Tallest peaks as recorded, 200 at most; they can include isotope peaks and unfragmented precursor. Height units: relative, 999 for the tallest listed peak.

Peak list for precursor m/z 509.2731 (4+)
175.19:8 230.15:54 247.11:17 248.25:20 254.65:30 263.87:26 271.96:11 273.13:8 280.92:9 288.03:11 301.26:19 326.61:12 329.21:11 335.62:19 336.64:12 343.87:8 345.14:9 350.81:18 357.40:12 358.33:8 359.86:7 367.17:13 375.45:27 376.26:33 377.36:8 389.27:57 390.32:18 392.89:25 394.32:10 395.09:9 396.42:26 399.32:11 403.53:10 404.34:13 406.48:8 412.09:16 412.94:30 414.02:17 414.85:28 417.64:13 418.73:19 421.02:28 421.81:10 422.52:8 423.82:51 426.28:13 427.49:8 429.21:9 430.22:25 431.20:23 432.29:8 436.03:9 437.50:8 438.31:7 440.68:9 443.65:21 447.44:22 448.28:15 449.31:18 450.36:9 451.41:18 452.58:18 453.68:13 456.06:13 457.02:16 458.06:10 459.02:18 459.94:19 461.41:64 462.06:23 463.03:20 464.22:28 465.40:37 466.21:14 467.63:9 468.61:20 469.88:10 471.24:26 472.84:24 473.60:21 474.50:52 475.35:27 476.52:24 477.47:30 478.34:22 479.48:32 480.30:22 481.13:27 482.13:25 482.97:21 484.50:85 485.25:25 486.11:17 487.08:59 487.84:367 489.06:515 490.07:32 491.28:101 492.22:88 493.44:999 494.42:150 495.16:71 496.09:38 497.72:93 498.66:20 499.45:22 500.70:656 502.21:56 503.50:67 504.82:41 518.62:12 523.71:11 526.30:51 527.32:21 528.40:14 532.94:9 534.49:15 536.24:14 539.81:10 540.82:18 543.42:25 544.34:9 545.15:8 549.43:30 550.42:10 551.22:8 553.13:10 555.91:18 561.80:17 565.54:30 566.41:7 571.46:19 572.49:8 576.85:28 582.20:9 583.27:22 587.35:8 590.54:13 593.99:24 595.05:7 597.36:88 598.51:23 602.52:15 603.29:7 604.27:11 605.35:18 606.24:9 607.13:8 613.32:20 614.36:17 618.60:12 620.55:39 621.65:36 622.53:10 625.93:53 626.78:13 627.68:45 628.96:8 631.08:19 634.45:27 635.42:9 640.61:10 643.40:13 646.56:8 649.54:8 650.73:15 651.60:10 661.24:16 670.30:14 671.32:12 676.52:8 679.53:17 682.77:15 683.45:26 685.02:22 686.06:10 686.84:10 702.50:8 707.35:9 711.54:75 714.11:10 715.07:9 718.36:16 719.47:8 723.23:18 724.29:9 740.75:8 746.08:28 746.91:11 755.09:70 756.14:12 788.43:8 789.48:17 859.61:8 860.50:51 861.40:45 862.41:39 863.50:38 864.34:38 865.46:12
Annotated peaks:
  389.27 y3
  390.32 y3 M+1
  489.06 b4 2+
  526.30 y4
  527.32 y4 M+1
  597.36 b6 2+
Shortlist:
#1 [TMT6plex]-K[TMT6plex]GM[Oxidation]WSEGNGSHTIR [0.99]
Modified residues: a TMT 6/10/11-plex tag on the N-terminus, a TMT 6/10/11-plex tag on K1 and oxidation on M3; Molecular formula: C81[13C]8H142N24[15N]2O26S; Calculated mass: 2033.0518 Da; Explained intensity: 11%; Bond coverage: 4 of 13; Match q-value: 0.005; Species: Mus musculus; Order taken from the database: K1-W4, S5-E6, G7-S10, T12-R14

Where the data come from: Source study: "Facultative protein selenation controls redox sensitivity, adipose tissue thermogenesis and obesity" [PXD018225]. Species sampled: Mus musculus. Proteolysis was carried out with trypsin. Instrument: LTQ Orbitrap Velos (fragmentation by CID). The fragment scans are low resolution (about ±0.5 m/z).